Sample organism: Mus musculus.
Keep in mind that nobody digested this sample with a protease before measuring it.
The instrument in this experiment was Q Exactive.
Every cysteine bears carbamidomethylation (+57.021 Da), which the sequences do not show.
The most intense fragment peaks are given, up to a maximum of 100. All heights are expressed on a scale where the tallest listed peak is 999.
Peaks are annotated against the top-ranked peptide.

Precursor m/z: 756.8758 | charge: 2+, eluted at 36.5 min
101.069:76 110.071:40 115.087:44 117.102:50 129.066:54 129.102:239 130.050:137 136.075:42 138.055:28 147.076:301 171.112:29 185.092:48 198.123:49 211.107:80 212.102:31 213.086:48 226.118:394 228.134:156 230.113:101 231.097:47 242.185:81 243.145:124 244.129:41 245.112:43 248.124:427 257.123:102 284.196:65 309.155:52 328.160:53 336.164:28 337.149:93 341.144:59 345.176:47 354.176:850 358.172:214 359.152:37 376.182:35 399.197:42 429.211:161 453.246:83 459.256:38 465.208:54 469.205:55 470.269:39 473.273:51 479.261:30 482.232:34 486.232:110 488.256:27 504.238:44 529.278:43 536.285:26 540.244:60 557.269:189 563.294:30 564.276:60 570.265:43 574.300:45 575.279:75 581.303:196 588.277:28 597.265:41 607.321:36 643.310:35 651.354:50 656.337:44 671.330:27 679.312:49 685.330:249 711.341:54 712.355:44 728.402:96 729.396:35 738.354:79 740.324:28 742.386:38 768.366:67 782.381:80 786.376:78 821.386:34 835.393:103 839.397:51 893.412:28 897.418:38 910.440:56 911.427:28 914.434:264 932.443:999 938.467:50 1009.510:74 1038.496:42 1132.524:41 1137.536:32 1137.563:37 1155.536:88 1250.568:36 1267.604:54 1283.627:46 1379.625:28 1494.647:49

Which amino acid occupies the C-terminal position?
Glutamine, symbol Q.

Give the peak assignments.
* 147.076 = y1
* 248.124 = y2
* 376.182 = y3
* 504.238 = y5
* 575.279 = y6
* 835.393 = y8
* 932.443 = y9
* 228.134 = b2
* 453.246 = b4
* 581.303 = b5
* 938.467 = b8
* 1009.510 = b9
* 1137.563 = b11
* 129.066 = y1-H2O
* 130.050 = y1-NH3
* 230.113 = y2-H2O
* 231.097 = y2-NH3
* 358.172 = y3-H2O
* 359.152 = y3-NH3
* 429.211 = y4-H2O
* 486.232 = y5-H2O
* 557.269 = y6-H2O
* 914.434 = y9-H2O
* 1267.604 = y12-H2O
* 211.107 = b2-NH3
* 563.294 = b5-H2O
* 564.276 = b5-NH3
* 198.123 = int. QP-CO
* 226.118 = int. QP
* 257.123 = int. QQ
* 328.160 = int. AGAQ
* 354.176 = int. QPQ
* 482.232 = int. QPQQ
* 588.277 = int. PYAGAQ
* 711.341 = int. PQQPPY
* 136.075 = Y immonium

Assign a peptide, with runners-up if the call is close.
VQPQQPPYAGAQTQ - confident, 99%

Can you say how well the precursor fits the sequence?
Calculation gives m/z 756.8757, hence an error of +0.1 ppm.

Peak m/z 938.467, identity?
m/z 938.467 represents b8, namely the first 8 residues (VQPQQPPY), charge 1+.